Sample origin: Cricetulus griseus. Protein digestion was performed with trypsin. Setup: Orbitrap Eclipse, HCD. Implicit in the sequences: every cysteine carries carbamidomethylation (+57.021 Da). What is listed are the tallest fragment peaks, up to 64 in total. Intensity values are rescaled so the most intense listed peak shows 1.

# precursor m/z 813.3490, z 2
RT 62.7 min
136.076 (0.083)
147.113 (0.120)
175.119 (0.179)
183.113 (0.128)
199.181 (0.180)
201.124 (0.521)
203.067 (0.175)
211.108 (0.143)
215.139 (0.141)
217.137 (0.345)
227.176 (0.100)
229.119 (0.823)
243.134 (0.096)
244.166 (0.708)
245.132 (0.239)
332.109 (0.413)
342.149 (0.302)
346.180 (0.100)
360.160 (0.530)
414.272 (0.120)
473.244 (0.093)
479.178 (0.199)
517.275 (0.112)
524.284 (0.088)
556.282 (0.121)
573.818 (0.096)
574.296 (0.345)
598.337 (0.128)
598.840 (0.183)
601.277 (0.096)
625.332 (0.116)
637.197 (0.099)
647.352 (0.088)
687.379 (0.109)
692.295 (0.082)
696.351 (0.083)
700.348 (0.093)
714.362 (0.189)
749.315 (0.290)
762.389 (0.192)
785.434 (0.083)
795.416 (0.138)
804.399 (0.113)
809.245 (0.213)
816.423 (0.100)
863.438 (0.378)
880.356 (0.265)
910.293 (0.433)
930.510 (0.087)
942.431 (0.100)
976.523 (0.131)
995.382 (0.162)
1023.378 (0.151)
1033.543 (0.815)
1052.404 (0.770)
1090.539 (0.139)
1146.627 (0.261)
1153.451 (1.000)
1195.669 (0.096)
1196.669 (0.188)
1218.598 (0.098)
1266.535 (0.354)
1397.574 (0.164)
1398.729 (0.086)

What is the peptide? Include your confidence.
1. EVMLTGDMGSMDDPK (very high)

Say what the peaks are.
147.11 y1, 201.12 a2, 211.11 b2-H2O, 215.14 internal LT, 217.14 internal ML-CO, 229.12 b2, 244.17 y2, 245.13 internal ML, 342.15 b3-H2O, 346.18 internal MLT, 360.16 b3, 473.24 b4, 556.28 b5-H2O, 574.30 b5, 692.30 y6, 749.32 y7, 880.36 y8, 995.38 y9, 1052.40 y10, 1153.45 y11, 1266.54 y12, 1397.57 y13

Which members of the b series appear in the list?
b2, b3, b4 and b5.

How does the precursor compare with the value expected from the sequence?
The calculated value is m/z 813.3464, and the resulting error is +3.2 ppm.

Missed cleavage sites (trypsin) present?
No site was missed.